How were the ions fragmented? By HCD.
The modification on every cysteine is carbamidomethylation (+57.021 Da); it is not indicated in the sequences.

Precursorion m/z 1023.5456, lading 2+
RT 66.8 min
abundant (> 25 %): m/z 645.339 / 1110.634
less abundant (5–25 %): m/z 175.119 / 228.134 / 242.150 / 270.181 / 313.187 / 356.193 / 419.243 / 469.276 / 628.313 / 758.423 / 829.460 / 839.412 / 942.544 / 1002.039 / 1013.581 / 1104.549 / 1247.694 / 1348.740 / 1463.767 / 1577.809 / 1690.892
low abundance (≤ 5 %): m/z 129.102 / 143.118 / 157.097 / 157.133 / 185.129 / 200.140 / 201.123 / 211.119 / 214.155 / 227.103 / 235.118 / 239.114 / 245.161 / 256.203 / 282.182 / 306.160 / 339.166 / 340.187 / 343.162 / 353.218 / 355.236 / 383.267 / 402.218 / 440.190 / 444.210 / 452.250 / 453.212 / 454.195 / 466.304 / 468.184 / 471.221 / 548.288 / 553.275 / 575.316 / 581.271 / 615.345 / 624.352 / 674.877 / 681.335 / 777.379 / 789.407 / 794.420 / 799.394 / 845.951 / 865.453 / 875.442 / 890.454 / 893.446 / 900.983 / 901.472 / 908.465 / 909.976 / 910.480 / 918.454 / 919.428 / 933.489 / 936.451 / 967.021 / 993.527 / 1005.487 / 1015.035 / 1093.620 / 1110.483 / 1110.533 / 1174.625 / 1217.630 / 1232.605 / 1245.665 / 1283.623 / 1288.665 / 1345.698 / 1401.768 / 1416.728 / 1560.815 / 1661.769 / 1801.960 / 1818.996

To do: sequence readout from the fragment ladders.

The precursor's neutral mass is 2045.077 Da, given m/z 1023.5456 and charge 2+.

Series: y; read from: C-terminus; start: water plus a proton (19.018):
y1 175.119: +156.101 = R
y2 306.160: +131.041 = M
y3 419.243: +113.083 = L/I
y4 548.288: +129.045 = E
y5 645.339: +97.051 = P
y6 758.423: +113.084 = L/I
y7 829.460: +71.037 = A
y8 942.544: +113.084 = L/I
y9 1013.581: +71.037 = A
y10 1110.634: +97.053 = P
y11 1247.694: +137.060 = H
y12 1348.740: +101.046 = T
y13 1463.767: +115.027 = D
y14 1577.809: +114.042 = N
y15 1690.892: +113.083 = L/I
Whole peptide (MH+) minus the last y ion: 355.19 = a gap that this step does not resolve

The b series is read from the N-terminus and starts from a proton (1.007):
b2 228.134: +227.127 = tentatively A + R, or L/I + N, or Q + V, order unknown
b3 356.193: +128.059 = Q
b4 469.276: +113.083 = L/I
b? 799.394: +330.118 = a gap that this step does not resolve
b? 936.451: +137.057 = H
b? 1104.549: +168.098 = tentatively A + P, order unknown
b? 1217.630: +113.081 = L/I
b? 1288.665: +71.035 = A

What the steps support is {227.127}QLNDTHPALALPELMR; they leave the rest open. L = Leu or Ile.

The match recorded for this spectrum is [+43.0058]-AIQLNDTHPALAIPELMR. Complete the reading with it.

[+43.0058]-AI accounts for the 227.127 gap (calc. 227.127).
Whole peptide: calculated 2045.073 Da, measured 2045.077.

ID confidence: confident, 99%
Annotation:
  1110.63 y10
  645.34 y5
  356.19 b3
  228.13 b2
  1247.69 y11
  1577.81 y14
  242.15 IQ internal
  829.46 y7
  1348.74 y12
  175.12 y1
  1690.89 y15
  1013.58 y9
  758.42 y6
  1463.77 y13
  469.28 b4
  942.54 y8
  628.31 y5-NH3
  419.24 y3
  1104.55 b10
  339.17 b3-NH3
  353.22 PALA internal
  1015.04 parent-NH3^2+
  239.11 TH internal
  615.35 y11-H2O^2+
  901.47 y16-NH3^2+
  936.45 b8
  910.48 y16^2+ isotope
  624.35 y11^2+
  1288.67 b12
  799.39 b7
  340.19 IPE internal
  185.13 AL internal
  452.25 b4-NH3
  227.10 PE internal
  157.13 AL-CO internal
  1217.63 b11
  235.12 HP internal
  909.98 y16^2+
  789.41 y14^2+
  919.43 b8-NH3
  471.22 QLND internal
  845.95 y15^2+
  468.18 NDTH internal
  444.21 LNDT internal
  214.16 IQ-CO internal
  200.14 a2
  402.22 y3-NH3
  282.18 PAL internal
  306.16 y2
  548.29 y4
  466.30 PALAI internal
  343.16 LND internal
  211.12 TH-CO internal
  355.24 IQL internal
  900.98 y16-H2O^2+
  674.88 y12^2+